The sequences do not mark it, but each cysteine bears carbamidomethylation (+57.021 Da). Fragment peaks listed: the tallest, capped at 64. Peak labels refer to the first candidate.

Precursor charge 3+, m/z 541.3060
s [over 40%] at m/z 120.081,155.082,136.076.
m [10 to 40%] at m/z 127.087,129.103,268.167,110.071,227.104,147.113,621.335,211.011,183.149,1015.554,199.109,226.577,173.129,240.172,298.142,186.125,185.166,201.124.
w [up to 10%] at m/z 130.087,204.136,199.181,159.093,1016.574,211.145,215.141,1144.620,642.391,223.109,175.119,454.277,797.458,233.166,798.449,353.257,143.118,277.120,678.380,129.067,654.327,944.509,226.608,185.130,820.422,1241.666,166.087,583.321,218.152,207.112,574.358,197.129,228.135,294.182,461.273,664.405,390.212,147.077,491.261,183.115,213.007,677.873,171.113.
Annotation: y1 +K (147.113), y2 +A (218.152), y4 +HV (454.277), y5 +E (583.321), y7 +TL (797.458), y8 +F (944.509), y9 +A (1015.554), y10 +E (1144.620), y11 +P (1241.666), y11²⁺ (621.335), y12²⁺ +I (677.873), b2 +GP (155.082), b3 +I (268.167), b7 (678.380), y1-H2O (129.103), y1-NH3 (130.087), y2-NH3 (201.124), a2 (127.087), a3 (240.172), int(VA-CO) (143.118), int(VA) (171.113), int(PI-CO) (183.149), int(TL-H2O) (197.129), int(PE-CO) (199.109), int(PI) (211.145), int(TL) (215.141), int(PE) (227.104), int(PEA) (298.142), imm(H) (110.071), imm(F) (120.081)
Proposed sequence: GPIIPEAFTLEHVAK, probability 99%
Molecular formula: C76H120N18O21
Precursor mass error: +5.3 ppm
Explained intensity: 64%
Cleavages seen: 11 of 14
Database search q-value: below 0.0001
Observed mass: 1620.896 Da
Order not shown by the fragments: G1-P2, T9-L10, H12-V13

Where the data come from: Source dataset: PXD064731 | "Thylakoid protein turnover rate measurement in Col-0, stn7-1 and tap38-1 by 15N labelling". Biological source: Arabidopsis thaliana. Conditions of this sample: strain: Col-0; genotype: wild type; treatment: 15N metabolic labelling. The peptides come from proteins digested with trypsin. Spectra were recorded on Orbitrap Exploris 240 using HCD fragmentation.